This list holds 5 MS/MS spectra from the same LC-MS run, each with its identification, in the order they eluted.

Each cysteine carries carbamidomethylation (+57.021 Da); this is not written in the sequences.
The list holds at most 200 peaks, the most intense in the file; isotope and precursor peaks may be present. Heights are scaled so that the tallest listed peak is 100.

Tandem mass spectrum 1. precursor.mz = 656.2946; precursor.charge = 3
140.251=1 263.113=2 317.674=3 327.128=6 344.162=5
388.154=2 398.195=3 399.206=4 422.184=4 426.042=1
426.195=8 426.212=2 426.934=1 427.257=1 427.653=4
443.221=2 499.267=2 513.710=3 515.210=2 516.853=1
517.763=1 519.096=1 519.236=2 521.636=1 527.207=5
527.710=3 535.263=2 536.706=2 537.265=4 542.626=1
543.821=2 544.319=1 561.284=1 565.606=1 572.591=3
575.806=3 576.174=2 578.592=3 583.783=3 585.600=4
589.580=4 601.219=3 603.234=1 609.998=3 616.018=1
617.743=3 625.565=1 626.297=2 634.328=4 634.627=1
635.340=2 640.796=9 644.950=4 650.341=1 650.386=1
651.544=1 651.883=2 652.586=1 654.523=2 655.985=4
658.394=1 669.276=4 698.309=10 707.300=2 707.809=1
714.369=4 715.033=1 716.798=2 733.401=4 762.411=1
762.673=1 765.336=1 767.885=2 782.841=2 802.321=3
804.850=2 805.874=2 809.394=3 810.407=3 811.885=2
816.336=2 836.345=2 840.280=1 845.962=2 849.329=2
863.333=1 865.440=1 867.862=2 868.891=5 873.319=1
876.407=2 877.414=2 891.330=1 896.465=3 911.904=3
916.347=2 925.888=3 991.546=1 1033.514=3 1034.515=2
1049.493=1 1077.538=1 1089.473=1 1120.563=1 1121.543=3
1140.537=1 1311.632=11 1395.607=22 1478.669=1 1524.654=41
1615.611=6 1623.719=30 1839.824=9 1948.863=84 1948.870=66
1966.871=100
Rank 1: QSQVEDCSHYVVLCSR, probability 0.99
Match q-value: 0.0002 | Peptide ends: one end was not made by the enzyme | Stretches of unproven order: Q1-S2, C14-R16
Peaks accounted for:
317.674  y5²⁺
327.128  b3-NH3
344.162  b3
422.184  y3
426.195  b4-NH3
443.221  b4
499.267  HYVV internal
527.207  b9-H2O²⁺
527.710  b9-H2O²⁺ iso1
535.263  y4
617.743  b10²⁺
634.328  y5
640.796  y10²⁺
669.276  b6-H2O
698.309  y11²⁺
716.798  b12²⁺
733.401  y6
876.407  y14²⁺
896.465  y7
916.347  b8-H2O
1033.514  y8
1034.515  y8 iso1
1120.563  y9
1395.607  y11
1524.654  y12
1623.719  y13
1966.871  precursor

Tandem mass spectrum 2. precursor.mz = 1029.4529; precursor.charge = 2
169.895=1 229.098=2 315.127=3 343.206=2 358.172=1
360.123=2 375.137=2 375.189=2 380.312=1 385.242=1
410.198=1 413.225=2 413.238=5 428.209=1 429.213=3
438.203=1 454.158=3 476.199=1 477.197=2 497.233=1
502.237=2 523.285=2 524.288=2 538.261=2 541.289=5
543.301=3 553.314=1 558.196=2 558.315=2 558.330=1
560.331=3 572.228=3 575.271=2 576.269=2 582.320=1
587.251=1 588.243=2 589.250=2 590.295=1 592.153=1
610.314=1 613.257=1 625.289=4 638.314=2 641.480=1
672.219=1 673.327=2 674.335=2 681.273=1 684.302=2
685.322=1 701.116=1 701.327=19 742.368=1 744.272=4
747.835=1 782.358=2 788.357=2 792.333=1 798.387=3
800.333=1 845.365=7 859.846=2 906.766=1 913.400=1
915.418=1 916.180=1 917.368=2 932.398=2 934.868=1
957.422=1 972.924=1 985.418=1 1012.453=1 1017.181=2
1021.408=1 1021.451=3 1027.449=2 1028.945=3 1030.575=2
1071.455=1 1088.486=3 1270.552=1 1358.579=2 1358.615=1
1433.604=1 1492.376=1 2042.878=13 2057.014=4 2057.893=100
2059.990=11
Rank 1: IIDAQCPN(+0.98)GGWGYSYNNK, probability 0.95
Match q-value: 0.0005 | Stretches of unproven order: I2-A4, Y15-K18
Peaks accounted for:
315.127  DAQ internal
358.172  y3-NH3
385.242  a4
413.238  b4
428.209  IDAQ internal
523.285  b5-H2O
538.261  y4
541.289  b5
625.289  y5
684.302  b6-NH3
701.327  b6
788.357  y6
798.387  b7
845.365  y7
913.400  b8
972.924  y17²⁺
1027.449  b10
1071.455  y9-NH3
1088.486  y9
1270.552  b12
1433.604  b13
2057.893  precursor

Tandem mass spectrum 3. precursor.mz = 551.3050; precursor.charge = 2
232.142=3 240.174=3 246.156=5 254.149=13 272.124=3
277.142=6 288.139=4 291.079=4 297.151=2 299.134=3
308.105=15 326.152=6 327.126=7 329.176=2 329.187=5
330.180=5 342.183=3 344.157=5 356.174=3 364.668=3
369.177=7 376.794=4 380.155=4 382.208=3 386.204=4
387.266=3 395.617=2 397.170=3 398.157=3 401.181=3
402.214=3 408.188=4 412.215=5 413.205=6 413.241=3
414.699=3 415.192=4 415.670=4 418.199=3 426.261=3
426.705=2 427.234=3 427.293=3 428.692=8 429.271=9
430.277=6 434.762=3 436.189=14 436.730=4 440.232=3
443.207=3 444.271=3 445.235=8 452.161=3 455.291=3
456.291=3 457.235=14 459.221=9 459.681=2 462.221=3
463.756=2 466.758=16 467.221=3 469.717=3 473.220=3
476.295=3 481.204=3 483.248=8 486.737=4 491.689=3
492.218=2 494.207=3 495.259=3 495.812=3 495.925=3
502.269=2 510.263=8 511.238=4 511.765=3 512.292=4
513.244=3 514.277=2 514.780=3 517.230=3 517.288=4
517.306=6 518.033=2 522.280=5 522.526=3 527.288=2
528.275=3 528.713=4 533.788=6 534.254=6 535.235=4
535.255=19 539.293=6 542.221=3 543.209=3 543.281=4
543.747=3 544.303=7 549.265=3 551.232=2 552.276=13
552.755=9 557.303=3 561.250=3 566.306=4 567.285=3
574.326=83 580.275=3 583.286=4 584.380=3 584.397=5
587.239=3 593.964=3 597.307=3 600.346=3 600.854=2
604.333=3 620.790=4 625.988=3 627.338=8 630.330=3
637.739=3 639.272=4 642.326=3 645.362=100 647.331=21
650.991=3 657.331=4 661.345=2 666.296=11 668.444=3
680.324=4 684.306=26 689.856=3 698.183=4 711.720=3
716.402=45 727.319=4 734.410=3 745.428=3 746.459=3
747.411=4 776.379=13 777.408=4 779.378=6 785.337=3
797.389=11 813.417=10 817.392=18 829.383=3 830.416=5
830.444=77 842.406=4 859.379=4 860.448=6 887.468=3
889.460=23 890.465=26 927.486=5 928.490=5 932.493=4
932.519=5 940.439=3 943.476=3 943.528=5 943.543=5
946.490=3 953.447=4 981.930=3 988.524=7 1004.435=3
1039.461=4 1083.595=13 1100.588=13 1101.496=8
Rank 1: GTINAAGSALAR, probability 0.99
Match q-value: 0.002 | Peptide ends: one end was not made by the enzyme | Stretches of unproven order: G1-T2, S8-L10
Peaks accounted for:
246.156  y2
254.149  b3-H2O
369.177  b4-NH3
386.204  b4
413.241  y4-NH3
457.235  b5
463.756  y10-NH3²⁺
510.263  b6-H2O
514.277  y11-NH3²⁺
514.780  y11-NH3²⁺ iso1
517.306  y5
528.275  b6
557.303  y6-NH3
567.285  b7-H2O
574.326  y6
645.362  y7
716.402  y8
813.417  y9-NH3
830.444  y9
927.486  b11
928.490  b11 iso1
943.528  y10

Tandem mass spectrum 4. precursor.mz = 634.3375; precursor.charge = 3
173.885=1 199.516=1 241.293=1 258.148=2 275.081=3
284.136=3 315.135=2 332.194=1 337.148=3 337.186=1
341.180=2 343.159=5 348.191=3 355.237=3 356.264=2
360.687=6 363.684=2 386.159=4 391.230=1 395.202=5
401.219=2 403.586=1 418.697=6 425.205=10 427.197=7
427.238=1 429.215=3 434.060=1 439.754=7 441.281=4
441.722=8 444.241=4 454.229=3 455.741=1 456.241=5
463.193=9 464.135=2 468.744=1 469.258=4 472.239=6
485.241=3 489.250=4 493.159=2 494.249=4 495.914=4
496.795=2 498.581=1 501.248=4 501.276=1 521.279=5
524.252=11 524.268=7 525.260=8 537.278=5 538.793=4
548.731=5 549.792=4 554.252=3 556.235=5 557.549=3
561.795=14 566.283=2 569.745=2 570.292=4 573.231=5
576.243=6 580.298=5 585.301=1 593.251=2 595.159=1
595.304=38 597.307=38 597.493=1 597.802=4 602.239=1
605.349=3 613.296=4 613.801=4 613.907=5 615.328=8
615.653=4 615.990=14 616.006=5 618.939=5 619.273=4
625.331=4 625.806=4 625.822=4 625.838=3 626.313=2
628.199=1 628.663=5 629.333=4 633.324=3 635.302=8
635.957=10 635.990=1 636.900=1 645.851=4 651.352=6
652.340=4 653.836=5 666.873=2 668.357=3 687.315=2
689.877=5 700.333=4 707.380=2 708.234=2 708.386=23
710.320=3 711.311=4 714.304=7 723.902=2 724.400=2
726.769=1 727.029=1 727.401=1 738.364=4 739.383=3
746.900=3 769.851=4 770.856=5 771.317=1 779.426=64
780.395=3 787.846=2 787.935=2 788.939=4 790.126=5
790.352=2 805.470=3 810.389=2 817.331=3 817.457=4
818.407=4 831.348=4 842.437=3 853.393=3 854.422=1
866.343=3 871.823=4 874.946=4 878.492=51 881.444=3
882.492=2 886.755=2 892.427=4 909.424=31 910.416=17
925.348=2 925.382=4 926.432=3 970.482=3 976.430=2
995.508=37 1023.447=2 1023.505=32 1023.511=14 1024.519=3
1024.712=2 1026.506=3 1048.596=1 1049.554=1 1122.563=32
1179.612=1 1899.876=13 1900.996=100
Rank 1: GPDGKPVSN(+0.98)GIVALAVYDK, probability 0.98
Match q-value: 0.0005 | Stretches of unproven order: P2-G4, P6-V7, Y17-K19
Peaks accounted for:
360.687  b8-H2O²⁺
418.697  b9-NH3²⁺
425.205  y3
427.197  b9²⁺
439.754  y8²⁺
524.268  y4
561.795  b12²⁺
595.304  y5
597.307  b13²⁺
615.328  y18³⁺
625.822  y12²⁺
628.663  precursor-NH3³⁺
651.352  b7
708.386  y6
723.902  y14²⁺
724.400  y14²⁺ iso1
738.364  b8
779.426  y7
787.935  y15²⁺
853.393  b9
878.492  y8
892.427  b10-H2O
910.416  b10
995.508  a11
1023.511  b11
1024.519  b11 iso1
1048.596  y10
1122.563  b12
1900.996  precursor

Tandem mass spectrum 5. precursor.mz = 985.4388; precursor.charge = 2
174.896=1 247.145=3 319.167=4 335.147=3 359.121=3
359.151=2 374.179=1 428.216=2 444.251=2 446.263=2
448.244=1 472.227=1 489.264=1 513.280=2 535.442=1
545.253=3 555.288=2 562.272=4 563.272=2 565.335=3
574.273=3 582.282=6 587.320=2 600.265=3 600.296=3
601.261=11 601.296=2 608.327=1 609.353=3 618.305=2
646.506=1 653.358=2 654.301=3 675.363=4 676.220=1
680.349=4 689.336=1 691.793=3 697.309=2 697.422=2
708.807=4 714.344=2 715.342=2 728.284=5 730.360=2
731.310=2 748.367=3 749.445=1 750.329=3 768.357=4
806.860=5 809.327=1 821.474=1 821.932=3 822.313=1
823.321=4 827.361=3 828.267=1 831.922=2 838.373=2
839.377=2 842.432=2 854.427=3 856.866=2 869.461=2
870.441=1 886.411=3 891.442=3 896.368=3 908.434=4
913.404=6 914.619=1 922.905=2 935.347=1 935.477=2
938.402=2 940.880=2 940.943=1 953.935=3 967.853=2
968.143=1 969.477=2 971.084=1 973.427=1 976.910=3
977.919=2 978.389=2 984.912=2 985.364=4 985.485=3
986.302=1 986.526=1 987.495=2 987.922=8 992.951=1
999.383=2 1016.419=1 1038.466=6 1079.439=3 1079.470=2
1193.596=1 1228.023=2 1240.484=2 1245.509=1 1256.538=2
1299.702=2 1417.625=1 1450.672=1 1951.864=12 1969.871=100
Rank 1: GSVDIQNW(+31.99)M(+15.99)TDLNLCR, probability 0.90
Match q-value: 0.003 | Stretches of unproven order: G1-S2, V3-D4, I5-Q6, T10-D11, N13-L14, C15-R16
Peaks accounted for:
335.147  y2
359.151  b4
545.253  y4-NH3
562.272  y4
563.272  y4 iso1
582.282  b6-H2O
600.296  b6
601.296  b6 iso1
675.363  y5
697.309  b7-NH3
714.344  b7
891.442  y7
913.404  y14²⁺
976.910  precursor-NH3²⁺
1038.466  y8
1079.439  b9
1256.538  y9
1969.871  precursor

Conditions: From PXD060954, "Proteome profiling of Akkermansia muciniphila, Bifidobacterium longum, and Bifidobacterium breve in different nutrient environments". The biological source of the sample is Akkermansia muciniphila ATCC BAA-835. The study asks how glycans shape growth and protein expression of Akkermansia muciniphila, Bifidobacterium breve and Bifidobacterium longum in monoculture and pairwise co-culture. Cultures were grown anaerobically for 24 h in BHI base medium alone or with glucose + N-acetylglucosamine, mucin or arabinoxylan, with three biological replicates each, and analysed by label-free proteomics. Recorded for this sample: strain: ATCC BAA-835; treatment: monoculture; medium: BHI base medium; material: cell pellet; time: 24 h. The proteins were cleaved with trypsin. Note that the instrument was timsTOF Pro.